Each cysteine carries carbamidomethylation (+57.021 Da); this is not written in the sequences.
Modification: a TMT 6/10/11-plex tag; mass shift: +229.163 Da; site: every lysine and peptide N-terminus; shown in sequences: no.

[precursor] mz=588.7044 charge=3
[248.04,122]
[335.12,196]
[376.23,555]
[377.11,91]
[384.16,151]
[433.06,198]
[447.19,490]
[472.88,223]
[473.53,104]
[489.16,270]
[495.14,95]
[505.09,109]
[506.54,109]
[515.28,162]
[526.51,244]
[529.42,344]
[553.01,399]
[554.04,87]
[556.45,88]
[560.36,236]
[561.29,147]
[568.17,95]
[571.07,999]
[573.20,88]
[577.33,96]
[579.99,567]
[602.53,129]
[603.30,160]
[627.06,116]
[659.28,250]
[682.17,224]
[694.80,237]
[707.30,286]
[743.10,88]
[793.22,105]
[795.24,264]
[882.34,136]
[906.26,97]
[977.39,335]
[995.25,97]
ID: LFHFLGIFLAK
Confidence in the match: 0.99
Formula: C84[13C]8H140N16[15N]2O16; Precursor error: +0.6 ppm; Matched intensity: 33%; Protein match: E3 ubiquitin-protein ligase HECTD1 (HECTD1, Q9ULT8); Position in protein: 2244-2254; Species: Homo sapiens; Measured neutral mass: 1763.091 Da; Stretches of unproven order: L1-G6
Fragment matches: 376.23 (y1), 377.11 (y1 13C), 447.19 (y2), 472.88 (b6^2+), 529.42 (b7^2+), 560.36 (y3), 603.30 (b8^2+), 659.28 (b9^2+), 694.80 (b10^2+), 707.30 (y4)

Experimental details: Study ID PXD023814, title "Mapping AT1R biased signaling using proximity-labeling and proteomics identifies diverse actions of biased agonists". Biological source: Homo sapiens. Doxycycline-induced AT1R-APEX cells, biotin-phenol/H2O2 labeling, TCA precipitation, streptavidin enrichment, LysC/trypsin on-bead digestion, SL-TMT labeling and pooling, Sep-Pak C18; Orbitrap Fusion / Fusion Lumos LC-MS/MS. Protein digestion was performed with trypsin. Fragmentation = CID. Fragment m/z values are accurate only to about 0.5.